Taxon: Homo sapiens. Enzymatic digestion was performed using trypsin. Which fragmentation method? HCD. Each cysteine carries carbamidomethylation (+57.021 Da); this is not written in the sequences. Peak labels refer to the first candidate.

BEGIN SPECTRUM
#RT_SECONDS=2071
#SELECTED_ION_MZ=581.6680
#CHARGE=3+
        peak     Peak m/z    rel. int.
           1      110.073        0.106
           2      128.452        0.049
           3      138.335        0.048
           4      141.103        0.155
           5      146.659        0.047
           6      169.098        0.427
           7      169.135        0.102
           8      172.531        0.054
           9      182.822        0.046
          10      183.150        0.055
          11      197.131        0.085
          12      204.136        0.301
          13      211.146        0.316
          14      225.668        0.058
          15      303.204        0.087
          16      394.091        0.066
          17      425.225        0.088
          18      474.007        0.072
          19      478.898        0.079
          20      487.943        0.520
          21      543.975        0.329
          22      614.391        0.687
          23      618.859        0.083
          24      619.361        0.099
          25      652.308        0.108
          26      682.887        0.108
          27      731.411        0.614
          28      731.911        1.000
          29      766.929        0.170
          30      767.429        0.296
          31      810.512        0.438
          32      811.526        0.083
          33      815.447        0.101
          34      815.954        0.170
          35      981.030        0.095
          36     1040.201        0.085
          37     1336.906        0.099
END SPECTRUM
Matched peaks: imm(H) = 110.073; int. PA-CO = 141.103; int. PA = 169.098; int. PV-CO = 169.135; a2 = 183.150; int. PV = 197.131; y2 = 204.136; b2 = 211.146; y3 = 303.204; y14³⁺ = 487.943; y16³⁺ = 543.975; y6 = 614.391; y12²⁺ = 618.859; y12²⁺+i = 619.361; int. PQSTTH = 652.308; y13²⁺ = 682.887; y14²⁺ = 731.411; y14²⁺+i = 731.911; y15²⁺ = 766.929; y15²⁺+i = 767.429; y8 = 810.512; y16²⁺ = 815.447; y16²⁺+i = 815.954
Proposed peptide: IPAPQSTTHPVPLTVGK (0.99)
Elemental formula: C79H131N21O23
Error: +5.4 ppm
Precursor neutral mass: 1741.982 Da
Order taken from the database: S6-H9, P10-V11, P12-T14, G16-K17